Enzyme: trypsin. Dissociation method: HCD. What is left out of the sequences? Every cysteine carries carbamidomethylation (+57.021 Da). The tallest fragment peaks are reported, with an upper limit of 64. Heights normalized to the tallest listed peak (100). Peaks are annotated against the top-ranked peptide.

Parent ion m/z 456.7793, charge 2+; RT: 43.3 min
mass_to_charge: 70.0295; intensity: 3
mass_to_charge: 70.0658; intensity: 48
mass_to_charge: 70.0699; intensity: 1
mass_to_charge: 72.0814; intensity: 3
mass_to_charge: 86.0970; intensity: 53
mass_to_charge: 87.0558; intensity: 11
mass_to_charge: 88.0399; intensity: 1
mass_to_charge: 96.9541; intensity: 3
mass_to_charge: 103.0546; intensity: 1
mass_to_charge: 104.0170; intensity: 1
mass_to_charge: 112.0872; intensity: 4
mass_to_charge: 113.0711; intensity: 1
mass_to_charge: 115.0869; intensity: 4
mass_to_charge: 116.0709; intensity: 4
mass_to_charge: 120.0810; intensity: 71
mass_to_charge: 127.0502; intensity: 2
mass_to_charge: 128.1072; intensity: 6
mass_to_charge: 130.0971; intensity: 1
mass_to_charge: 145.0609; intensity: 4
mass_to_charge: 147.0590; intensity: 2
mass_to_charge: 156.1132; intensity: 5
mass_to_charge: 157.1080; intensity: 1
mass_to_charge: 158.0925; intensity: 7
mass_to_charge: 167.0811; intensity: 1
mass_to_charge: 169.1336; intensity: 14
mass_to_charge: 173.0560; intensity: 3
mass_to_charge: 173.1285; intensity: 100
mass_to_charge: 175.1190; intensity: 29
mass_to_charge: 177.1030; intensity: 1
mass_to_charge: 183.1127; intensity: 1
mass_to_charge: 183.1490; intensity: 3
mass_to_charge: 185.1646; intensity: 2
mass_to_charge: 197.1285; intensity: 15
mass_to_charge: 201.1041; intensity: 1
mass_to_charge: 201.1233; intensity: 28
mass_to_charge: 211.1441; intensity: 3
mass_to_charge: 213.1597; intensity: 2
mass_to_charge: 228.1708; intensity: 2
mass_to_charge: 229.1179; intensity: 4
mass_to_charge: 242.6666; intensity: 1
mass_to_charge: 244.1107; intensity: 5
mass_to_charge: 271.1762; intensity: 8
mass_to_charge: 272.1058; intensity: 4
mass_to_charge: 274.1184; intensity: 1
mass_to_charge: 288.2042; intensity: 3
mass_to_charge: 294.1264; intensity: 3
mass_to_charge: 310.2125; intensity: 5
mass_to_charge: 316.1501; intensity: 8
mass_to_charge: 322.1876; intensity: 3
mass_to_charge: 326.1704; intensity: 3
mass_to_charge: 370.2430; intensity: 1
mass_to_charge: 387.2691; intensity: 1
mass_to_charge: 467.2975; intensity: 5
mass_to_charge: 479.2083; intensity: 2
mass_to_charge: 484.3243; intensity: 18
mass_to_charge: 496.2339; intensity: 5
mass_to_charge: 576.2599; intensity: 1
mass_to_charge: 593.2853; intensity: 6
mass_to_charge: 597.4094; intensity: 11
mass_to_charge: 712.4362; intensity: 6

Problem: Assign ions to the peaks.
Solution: 70.0658 = immonium P | 72.0814 = immonium V | 86.0970 = immonium L/I | 88.0399 = immonium D | 112.0872 = immonium R-NH3 | 157.1080 = y1-H2O | 158.0925 = y1-NH3 | 169.1336 = internal PV-CO | 173.1285 = a2 | 175.1190 = y1 | 183.1127 = b2-H2O | 183.1490 = internal LP-CO | 185.1646 = internal VL-CO | 197.1285 = internal PV | 201.1233 = b2 | 211.1441 = internal LP | 213.1597 = internal VL | 229.1179 = internal LD | 242.6666 = y4²⁺ | 271.1762 = y2-NH3 | 288.2042 = y2 | 310.2125 = internal LPV | 316.1501 = b3 | 326.1704 = internal DLP | 370.2430 = y3-NH3 | 387.2691 = y3 | 467.2975 = y4-NH3 | 484.3243 = y4 | 597.4094 = y5 | 712.4362 = y6

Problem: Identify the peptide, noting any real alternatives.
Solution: SLDLPVLR [99%]

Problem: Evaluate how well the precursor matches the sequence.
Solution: Calc. m/z 456.7793, error 0.0 ppm.